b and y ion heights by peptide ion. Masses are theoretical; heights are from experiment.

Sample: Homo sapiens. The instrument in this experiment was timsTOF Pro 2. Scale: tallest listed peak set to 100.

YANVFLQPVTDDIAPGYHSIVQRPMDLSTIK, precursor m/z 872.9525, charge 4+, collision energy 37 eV
235.108 (57) b2
349.151 (48) b3
448.219 (40) b4
561.361 (35) y5
595.287 (7) b5
644.358 (66) y11^2+
708.372 (54) b6
836.430 (7) b7
933.483 (40) b8
971.514 (100) y17^2+
1007.033 (38) y18^2+
1063.575 (53) y19^2+
1229.126 (35) y22^2+
1327.186 (40) y24^2+

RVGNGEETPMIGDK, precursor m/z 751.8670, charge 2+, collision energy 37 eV
319.161 (100) y3
613.305 (63) b6
660.339 (80) y6
742.348 (14) b7
843.396 (86) b8
890.429 (63) y8
1019.471 (75) y9
1071.489 (75) b10
1184.573 (31) b11
1241.594 (54) b12

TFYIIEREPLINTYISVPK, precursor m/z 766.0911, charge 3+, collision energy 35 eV
249.123 (40) b2
412.187 (39) b3
525.271 (46) b4
526.774 (54) b8^2+
765.438 (31) y13^2+
807.461 (23) y7
829.959 (96) y14^2+
886.501 (48) y15^2+
921.504 (92) y8
934.004 (80) b15^2+
943.043 (49) y16^2+
1024.575 (100) y17^2+

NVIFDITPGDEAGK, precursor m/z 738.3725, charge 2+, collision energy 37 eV
327.203 (28) b3
474.271 (52) b4
519.241 (54) y5
576.262 (18) y6
589.298 (33) b5
673.315 (100) y7
774.363 (17) y8
803.430 (25) b7
887.447 (23) y9
1002.474 (25) y10
1149.542 (60) y11
1262.626 (19) y12

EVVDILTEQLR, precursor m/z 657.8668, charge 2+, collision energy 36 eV
545.304 (7) y4
646.352 (34) y5
759.436 (46) y6
872.520 (38) y7
987.547 (100) y8
1086.615 (25) y9

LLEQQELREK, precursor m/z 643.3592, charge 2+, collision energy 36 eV
484.277 (38) b4
545.341 (63) y4
674.383 (19) y5
802.442 (61) y6
930.500 (89) y7
1010.563 (44) b8
1059.543 (100) y8

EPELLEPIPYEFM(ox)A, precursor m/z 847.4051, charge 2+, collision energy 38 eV
227.103 (19) b2
237.090 (50) y2
384.159 (97) y3
513.201 (56) y4
582.313 (59) b5
711.356 (44) b6
773.317 (100) y6
808.409 (64) b7
921.493 (26) b8
983.454 (46) y8
1112.497 (43) y9
1181.609 (47) b10
1225.581 (48) y10
1310.651 (44) b11

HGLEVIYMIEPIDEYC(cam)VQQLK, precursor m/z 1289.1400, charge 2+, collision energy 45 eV
437.214 (38) b4
516.314 (100) y4
649.367 (47) b6
812.430 (67) b7
943.471 (55) b8
1056.555 (63) b9
1182.546 (27) y9
1392.683 (95) y11